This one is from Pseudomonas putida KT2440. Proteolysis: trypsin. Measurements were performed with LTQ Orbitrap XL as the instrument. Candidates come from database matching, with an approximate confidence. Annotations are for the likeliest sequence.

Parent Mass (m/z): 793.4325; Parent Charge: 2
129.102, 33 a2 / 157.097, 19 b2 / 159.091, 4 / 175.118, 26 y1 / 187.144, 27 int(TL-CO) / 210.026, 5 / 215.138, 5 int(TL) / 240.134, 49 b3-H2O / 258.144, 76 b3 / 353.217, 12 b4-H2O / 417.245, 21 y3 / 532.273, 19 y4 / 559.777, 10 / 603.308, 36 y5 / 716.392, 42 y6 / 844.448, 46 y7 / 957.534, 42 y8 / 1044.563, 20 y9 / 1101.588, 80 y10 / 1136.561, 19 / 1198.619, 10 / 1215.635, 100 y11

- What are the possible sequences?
  GVTLNGSLQLADLER
Chance of being right: 99%
Could also be: -

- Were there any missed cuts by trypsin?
  Zero missed sites.

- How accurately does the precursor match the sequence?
  theoretical_mz=793.4308; error=+2.1 ppm.